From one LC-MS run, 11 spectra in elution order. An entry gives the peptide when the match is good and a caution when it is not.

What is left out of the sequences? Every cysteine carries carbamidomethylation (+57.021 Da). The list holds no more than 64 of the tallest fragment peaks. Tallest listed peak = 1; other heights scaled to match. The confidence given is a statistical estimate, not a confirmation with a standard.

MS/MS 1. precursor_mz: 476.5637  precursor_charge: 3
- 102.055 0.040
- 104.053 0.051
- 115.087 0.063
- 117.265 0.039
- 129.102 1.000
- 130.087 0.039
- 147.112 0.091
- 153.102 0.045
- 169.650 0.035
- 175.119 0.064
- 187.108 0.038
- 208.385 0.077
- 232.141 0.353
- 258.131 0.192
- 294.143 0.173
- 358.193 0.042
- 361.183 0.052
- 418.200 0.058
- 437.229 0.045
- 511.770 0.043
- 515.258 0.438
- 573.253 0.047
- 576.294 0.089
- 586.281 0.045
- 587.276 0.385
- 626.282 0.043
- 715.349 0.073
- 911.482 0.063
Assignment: AAKADEEPTPADGR [90%]
Formula: C58H94N18O24 | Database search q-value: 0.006 | Order not shown by the fragments: A1-E6, E7-T9, A11-D12
Matched peaks: 175.119 y(1); 232.141 y(2); 418.200 y(4); 515.258 y(5); 258.131 y(5)++; 586.281 b(6); 115.087 a(2); 102.055 Imm-E

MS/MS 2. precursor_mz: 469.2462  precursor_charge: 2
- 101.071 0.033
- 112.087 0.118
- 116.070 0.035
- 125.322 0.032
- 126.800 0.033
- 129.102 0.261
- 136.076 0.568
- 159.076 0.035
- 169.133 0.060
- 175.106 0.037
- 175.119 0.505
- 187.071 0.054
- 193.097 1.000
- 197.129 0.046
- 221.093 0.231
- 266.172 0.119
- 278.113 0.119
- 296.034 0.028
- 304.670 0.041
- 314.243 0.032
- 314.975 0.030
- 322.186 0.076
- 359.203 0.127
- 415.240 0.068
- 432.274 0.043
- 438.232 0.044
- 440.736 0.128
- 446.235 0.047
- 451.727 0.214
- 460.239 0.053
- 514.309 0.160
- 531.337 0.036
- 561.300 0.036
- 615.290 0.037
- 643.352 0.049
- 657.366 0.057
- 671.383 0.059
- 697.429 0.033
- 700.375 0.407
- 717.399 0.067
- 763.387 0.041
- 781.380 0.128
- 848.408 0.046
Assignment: GYGEVTRR [99%]
Formula: C39H64N14O13 | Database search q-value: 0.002 | Order not shown by the fragments: T6-R7
Matched peaks: 175.119 y(1); 432.274 y(3); 531.337 y(4); 266.172 y(4)++; 717.399 y(6); 359.203 y(6)++; 440.736 y(7)++; 221.093 b(2); 278.113 b(3); 415.240 y(3)-NH3; 514.309 y(4)-NH3; 643.352 y(5)-NH3; 322.186 y(5)-NH3++; 700.375 y(6)-NH3; 193.097 a(2); 460.239 parent-H2O++; 159.076 internal GE-CO; 187.071 internal GE; 112.087 Imm-R-NH3; 136.076 Imm-Y

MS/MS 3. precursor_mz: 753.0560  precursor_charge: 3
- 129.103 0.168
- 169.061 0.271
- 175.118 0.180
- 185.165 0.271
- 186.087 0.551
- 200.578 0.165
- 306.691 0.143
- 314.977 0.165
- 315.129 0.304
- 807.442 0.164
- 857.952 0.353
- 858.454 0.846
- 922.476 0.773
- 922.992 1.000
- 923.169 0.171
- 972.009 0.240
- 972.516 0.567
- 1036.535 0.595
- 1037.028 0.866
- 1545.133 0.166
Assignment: GQEVETSVTYYRLEEVAKR [90%]
Formula: C98H157N27O34 | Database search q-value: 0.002 | Order not shown by the fragments: G1-Q2, S7-K18
Matched peaks: 175.118 y(1); 807.442 y(13)++; 857.952 y(14)++; 922.476 y(15)++; 972.009 y(16)++; 1036.535 y(17)++; 186.087 b(2); 315.129 b(3); 169.061 b(2)-NH3; 1037.028 y(17)++ isotope

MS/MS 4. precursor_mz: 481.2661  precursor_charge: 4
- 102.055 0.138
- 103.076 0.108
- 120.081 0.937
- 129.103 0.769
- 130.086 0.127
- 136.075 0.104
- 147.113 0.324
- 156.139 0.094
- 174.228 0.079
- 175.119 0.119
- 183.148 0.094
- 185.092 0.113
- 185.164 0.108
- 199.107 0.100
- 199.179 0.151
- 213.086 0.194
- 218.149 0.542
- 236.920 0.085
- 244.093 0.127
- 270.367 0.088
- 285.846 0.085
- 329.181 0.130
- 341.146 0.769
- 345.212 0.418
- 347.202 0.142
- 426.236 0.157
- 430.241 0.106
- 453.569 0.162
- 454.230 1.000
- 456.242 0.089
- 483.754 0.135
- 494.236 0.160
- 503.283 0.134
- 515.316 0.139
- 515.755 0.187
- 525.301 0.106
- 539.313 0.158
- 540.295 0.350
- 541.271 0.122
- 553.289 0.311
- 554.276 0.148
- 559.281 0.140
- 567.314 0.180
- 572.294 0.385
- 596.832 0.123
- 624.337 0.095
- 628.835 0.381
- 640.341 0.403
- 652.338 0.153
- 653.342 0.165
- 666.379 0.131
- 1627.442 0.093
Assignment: IPDQLVILDM(ox)KHGVEAK [99%]
Formula: C85H144N22O26S | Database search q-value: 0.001 | Order not shown by the fragments: I1-Q4, D9-K11, G13-E15
Matched peaks: 147.113 y(1); 218.149 y(2); 503.283 y(5); 640.341 y(6); 515.755 y(9)++; 572.294 y(10)++; 628.835 y(11)++; 454.230 b(4); 567.314 b(5); 666.379 b(6); 129.103 y(1)-H2O; 130.086 y(1)-NH3; 329.181 y(3)-H2O; 483.754 y(9)-CH4SO++; 540.295 y(10)-CH4SO++; 183.148 a(2); 426.236 a(4); 341.146 internal PDQ; 456.242 internal DQLV; 102.055 Imm-E

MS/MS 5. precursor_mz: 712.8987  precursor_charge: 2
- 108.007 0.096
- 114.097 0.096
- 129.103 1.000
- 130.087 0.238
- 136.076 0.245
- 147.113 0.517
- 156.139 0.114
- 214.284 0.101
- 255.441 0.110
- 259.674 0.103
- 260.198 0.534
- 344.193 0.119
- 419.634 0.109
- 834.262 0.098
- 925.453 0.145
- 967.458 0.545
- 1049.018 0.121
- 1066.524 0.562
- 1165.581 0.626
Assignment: AVQSFRYDVVLK [90%]
Formula: C66H105N17O18 | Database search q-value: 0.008 | Order not shown by the fragments: A1-D8
Matched peaks: 147.113 y(1); 260.198 y(2); 967.458 b(8); 1066.524 b(9); 1165.581 b(10); 129.103 y(1)-H2O; 130.087 y(1)-NH3; 136.076 Imm-Y

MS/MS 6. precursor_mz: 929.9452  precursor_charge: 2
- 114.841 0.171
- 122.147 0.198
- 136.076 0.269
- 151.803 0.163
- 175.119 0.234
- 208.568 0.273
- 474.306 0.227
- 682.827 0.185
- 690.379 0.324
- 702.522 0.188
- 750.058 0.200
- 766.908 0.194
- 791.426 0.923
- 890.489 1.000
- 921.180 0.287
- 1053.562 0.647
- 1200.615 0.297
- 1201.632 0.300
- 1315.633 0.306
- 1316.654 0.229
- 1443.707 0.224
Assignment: GTQEQDFYVTSETVVR [99%]
Formula: C80H123N21O30 | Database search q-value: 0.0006 | Order not shown by the fragments: G1-E4, S11-E12, T13-V15
Matched peaks: 175.119 y(1); 474.306 y(4); 690.379 y(6); 791.426 y(7); 890.489 y(8); 1053.562 y(9); 1200.615 y(10); 1315.633 y(11); 1443.707 y(12); 136.076 Imm-Y

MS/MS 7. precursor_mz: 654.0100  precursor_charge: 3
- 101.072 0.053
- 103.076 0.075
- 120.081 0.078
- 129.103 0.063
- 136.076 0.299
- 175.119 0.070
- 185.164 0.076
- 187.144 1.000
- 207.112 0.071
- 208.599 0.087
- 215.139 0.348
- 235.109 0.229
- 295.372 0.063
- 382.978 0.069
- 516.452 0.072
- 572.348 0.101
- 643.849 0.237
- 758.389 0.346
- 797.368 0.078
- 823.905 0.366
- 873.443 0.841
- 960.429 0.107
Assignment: TIVMNDCIIRGDLANVR [90%]
Formula: C81H142N26O26S2 | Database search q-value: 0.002 | Order not shown by the fragments: T1-I2, N5-D6, C7-D12, L13-V16
Matched peaks: 175.119 y(1); 572.348 y(5); 643.849 y(11)++; 758.389 y(13)++; 823.905 y(14)++; 873.443 y(15)++; 215.139 b(2); 187.144 a(2)

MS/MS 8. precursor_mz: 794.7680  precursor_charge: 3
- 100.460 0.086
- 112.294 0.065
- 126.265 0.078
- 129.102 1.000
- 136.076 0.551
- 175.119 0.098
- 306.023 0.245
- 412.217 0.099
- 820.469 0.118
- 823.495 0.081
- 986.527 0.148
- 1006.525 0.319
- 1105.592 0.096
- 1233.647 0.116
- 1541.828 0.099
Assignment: LGIKPSINYYQVADFKDALAR [90%]
Formula: C110H172N28O31 | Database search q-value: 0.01 | Order not shown by the fragments: L1-N8, A13-D14, F15-A20
Matched peaks: 175.119 y(1); 820.469 y(7); 1006.525 y(9); 1105.592 y(10); 1233.647 y(11); 823.495 b(8); 412.217 internal PSIN; 136.076 Imm-Y

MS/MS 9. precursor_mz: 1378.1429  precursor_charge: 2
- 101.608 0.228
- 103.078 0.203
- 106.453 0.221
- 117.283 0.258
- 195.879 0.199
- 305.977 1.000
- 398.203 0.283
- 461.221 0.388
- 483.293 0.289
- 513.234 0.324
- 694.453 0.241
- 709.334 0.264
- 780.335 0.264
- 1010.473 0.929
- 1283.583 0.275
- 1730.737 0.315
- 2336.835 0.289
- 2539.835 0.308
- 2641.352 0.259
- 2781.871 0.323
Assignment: LPSNVDQSALSCSLSADGMLTFCGPK [60%]
Matched peaks: 461.221 y(4); 709.334 y(6); 1010.473 y(9); 1283.583 y(12); 1730.737 y(16); 398.203 internal PSNV

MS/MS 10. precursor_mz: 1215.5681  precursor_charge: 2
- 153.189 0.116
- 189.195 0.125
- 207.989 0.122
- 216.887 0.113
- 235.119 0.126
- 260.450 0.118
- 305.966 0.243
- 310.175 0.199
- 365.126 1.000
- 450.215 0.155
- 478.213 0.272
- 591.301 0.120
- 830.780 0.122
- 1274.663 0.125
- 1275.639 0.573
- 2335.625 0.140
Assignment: CGFLLWCM(ox)APSPSNGAELLYK [90%]
Formula: C109H164N26O31S3 | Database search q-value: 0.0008 | Order not shown by the fragments: C1-F3, W6-A9, P10-L19, Y20-K21
Matched peaks: 310.175 y(2); 1275.639 y(12); 365.126 b(3); 478.213 b(4); 591.301 b(5); 450.215 a(4)

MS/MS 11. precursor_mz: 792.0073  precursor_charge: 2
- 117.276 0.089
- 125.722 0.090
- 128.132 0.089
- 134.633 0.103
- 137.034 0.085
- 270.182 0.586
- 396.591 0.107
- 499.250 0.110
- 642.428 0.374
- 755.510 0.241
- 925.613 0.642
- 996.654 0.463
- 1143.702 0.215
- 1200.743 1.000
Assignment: LGVIGFAGLIGLLLAR [90%]
Formula: C76H131N19O17 | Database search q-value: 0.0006 | Order not shown by the fragments: L1-V3, G5-F6, G8-L9, G11-R16
Matched peaks: 642.428 y(6); 755.510 y(7); 925.613 y(9); 996.654 y(10); 1200.743 y(12); 270.182 b(3)

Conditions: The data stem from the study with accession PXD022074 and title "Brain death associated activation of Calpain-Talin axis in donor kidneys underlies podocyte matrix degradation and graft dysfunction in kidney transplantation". Species sampled: Homo sapiens. Conditions of this sample: run type: fraction series; material: kidney cortex biopsy, pooled; fraction: gel slice 21. Digestion: trypsin. Tandem mass spectra were obtained on Q Exactive HF.